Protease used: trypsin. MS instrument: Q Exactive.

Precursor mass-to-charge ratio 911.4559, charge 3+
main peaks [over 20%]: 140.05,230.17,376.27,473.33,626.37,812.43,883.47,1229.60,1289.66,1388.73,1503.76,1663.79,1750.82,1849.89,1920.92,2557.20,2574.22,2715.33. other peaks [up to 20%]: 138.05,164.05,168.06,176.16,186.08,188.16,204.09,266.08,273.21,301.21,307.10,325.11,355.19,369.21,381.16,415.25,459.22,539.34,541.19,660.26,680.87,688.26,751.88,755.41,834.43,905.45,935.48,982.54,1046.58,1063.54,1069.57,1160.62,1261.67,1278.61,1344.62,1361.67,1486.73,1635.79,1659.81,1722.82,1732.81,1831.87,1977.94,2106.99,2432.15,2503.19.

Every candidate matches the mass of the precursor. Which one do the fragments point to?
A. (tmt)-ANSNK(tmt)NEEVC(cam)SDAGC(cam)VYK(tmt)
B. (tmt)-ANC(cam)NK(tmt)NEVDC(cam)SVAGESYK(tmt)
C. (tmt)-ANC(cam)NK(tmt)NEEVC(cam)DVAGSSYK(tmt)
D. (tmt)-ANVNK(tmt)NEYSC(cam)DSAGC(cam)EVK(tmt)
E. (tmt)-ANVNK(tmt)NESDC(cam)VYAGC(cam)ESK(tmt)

B - (tmt)-ANC(cam)NK(tmt)NEVDC(cam)SVAGESYK(tmt). Matches among the b and y ions: 5 for A, 24 for B, 10 for C, 4 for D and 4 for E.

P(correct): 99%
Assignments:
376.27,y1
539.34,y2
626.37,y3
755.41,y4
812.43,y5
883.47,y6
982.54,y7
1069.57,y8
1229.60,y9
1344.62,y10
2432.15,y17
301.21,b1
415.25,b2
1046.58,b5
1160.62,b6
1289.66,b7
1388.73,b8
1503.76,b9
1663.79,b10
1750.82,b11
1849.89,b12
1920.92,b13
1977.94,b14
2106.99,b15
369.21,y4-H2O²⁺
1486.73,b9-NH3
1732.81,b11-H2O
1831.87,b12-H2O
273.21,a1
1261.67,a7
1635.79,a10
1722.82,a11
905.45,precursor-H2O³⁺
230.17,whole tag